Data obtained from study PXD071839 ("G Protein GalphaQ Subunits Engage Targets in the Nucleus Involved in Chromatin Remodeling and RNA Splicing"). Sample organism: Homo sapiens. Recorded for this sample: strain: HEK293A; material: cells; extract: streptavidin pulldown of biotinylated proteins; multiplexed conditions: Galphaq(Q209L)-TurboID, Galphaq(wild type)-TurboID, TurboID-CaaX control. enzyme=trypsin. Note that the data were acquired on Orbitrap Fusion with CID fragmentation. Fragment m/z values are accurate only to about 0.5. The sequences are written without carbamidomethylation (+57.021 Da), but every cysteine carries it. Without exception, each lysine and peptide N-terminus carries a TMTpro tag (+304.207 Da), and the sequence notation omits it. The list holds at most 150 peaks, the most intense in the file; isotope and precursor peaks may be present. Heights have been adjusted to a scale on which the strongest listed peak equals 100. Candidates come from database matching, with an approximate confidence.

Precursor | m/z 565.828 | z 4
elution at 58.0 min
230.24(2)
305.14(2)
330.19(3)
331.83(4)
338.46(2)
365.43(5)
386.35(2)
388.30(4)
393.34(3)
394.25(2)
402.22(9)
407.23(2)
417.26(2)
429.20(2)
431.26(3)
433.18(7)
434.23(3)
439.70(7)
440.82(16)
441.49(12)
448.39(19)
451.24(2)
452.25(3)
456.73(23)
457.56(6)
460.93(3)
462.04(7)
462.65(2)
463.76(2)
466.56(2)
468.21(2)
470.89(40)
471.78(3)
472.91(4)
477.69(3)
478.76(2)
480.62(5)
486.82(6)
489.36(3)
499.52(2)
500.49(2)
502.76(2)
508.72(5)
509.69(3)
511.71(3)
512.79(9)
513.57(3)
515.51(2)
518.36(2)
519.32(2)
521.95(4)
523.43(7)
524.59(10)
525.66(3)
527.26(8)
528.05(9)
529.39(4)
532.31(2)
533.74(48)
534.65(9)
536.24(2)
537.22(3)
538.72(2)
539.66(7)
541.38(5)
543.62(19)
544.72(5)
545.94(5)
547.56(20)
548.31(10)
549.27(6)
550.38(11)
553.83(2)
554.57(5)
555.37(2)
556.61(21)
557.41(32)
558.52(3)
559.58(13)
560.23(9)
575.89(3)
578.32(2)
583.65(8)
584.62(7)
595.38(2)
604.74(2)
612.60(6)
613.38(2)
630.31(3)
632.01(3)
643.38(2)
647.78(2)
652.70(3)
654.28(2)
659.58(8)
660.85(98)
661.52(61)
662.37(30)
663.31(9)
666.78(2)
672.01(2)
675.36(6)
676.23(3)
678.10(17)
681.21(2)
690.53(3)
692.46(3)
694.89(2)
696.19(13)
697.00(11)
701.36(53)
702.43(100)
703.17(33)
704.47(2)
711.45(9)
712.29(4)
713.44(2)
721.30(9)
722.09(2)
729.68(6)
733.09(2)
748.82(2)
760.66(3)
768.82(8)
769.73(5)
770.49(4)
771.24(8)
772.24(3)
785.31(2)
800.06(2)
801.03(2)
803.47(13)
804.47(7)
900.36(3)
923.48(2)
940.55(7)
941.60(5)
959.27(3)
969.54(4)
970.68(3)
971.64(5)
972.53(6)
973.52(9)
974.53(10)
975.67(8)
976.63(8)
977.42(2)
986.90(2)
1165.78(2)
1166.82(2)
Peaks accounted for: y1 = 451.24, y7++ = 660.85, b3 = 675.36, b4 = 803.47, b5 = 940.55, b5++ = 470.89, b7++ = 583.65, b8+++ = 533.74, y3-NH3 or y5++ = 548.31, b3 iso1 = 676.23, b4 iso1 = 804.47, b5 iso1 = 941.60
Likeliest peptide: QQNQHPEKPGGK
Assignment confidence: confident, 99%
Next best: n/a
Modifications: only the fixed ones
Formula: C80[13C]21H165N23[15N]6O28
Bonds covered: 6 of 11
Protein match: Pericentriolar material 1 protein (PCM1, Q15154)
Residues whose order the peaks leave open: Q1-N3, P6-E7, P9-G11